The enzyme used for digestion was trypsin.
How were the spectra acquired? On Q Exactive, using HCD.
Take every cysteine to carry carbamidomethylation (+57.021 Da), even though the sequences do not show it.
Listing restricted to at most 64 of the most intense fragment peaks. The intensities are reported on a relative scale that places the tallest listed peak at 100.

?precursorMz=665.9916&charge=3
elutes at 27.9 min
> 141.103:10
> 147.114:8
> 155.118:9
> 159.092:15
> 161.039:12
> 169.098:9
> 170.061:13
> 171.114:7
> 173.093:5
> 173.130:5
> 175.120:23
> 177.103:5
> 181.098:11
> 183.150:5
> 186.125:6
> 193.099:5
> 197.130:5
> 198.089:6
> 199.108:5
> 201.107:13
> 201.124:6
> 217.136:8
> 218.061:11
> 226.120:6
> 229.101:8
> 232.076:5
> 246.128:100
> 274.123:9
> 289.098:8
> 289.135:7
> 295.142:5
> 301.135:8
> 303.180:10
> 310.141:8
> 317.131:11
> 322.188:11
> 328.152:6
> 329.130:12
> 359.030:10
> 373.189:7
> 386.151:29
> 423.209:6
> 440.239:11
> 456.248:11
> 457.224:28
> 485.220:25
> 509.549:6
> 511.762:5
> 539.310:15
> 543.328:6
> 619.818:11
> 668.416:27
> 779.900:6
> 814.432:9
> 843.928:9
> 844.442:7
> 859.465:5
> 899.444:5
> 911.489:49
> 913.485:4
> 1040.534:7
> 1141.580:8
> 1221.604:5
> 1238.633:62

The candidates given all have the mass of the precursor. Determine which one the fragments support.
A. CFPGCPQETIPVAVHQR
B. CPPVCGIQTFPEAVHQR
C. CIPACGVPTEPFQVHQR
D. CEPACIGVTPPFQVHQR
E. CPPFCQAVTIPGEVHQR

The answer is C. Count the b and y ions that match: 4 for A, 4 for B, 12 for C, 7 for D and 4 for E.

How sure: 99%
Identified fragments:
int(PA-CO) 141.103
int(PA) 169.098
int(PT-CO) 171.114
y1 175.120
int(PT-H2O) 181.098
int(VP) 197.130
int(PT) 199.108
int(CG) 218.061
int(AC) 232.076
a2 246.128
b2 274.123
int(ACG) 289.098
y2 303.180
int(PTE-H2O) 310.141
int(CGV) 317.131
int(PTE) 328.152
int(PAC) 329.130
int(PFQ) 373.189
int(PACG) 386.151
y3-NH3 423.209
y3 440.239
y7++ 456.248
int(PACGV) 485.220
y8-H2O++ 511.762
y4 539.310
y10++ 619.818
y6 814.432
y7 911.489
y8 1040.534
y9 1141.580
y10-NH3 1221.604
y10 1238.633